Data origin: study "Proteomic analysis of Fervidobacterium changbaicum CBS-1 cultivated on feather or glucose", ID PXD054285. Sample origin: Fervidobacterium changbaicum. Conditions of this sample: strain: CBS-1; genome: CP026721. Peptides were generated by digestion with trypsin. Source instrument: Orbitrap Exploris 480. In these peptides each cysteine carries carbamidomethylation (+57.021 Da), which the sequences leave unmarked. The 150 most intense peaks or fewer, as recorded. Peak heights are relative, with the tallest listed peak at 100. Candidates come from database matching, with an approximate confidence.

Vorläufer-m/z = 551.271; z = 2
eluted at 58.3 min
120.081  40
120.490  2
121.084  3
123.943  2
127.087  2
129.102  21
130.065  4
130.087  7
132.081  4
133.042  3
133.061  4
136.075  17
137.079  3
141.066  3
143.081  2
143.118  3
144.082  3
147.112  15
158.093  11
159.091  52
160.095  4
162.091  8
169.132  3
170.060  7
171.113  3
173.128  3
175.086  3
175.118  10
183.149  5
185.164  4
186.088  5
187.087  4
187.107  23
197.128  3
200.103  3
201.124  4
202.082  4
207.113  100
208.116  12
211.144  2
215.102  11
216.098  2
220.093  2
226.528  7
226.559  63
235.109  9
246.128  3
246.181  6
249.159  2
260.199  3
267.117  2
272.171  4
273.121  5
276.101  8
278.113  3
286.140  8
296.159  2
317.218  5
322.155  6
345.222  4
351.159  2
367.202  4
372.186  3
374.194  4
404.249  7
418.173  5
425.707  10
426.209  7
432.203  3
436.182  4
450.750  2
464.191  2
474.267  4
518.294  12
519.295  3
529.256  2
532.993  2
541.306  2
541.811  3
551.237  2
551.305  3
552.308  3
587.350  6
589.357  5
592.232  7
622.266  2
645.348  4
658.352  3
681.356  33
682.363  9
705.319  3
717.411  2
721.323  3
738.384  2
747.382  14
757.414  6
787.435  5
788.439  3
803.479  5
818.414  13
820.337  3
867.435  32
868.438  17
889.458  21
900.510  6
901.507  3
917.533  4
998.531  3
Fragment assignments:
120.081: imm F
121.084: imm F M+1
129.102: y1-H2O
130.087: y1-NH3
136.075: imm Y
137.079: imm Y M+1
143.118: int. AV-CO
147.112: y1
159.091: imm W
160.095: imm W M+1
171.113: int. AV
202.082: int. NS
207.113: a2
208.116: a2 M+1
235.109: b2
246.181: y2
273.121: int. NSA
278.113: int. YN
317.218: y3
372.186: int. NSAV
404.249: y4
425.707: y7-NH3++
426.209: y7-NH3++ M+1
436.182: int. YNSA
464.191: int. WYN
518.294: y5
519.295: y5 M+1
681.356: y6
682.363: y6 M+1
867.435: y7
868.438: y7 M+1
Candidate sequences:
  SFWYNSAVK (99%)
Chemical formula: C53H72N12O14 | Matched intensity: 52% | Cleavages seen: 7 of 8 | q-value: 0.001 | Protein match: ABC transporter substrate-binding protein (CBS1_04840, A0ABX5QRL8) | Position in protein: 372-380 | Taxon: Fervidobacterium changbaicum | Peptide ends: one end was not made by the enzyme | Residues whose order the peaks leave open: S1-F2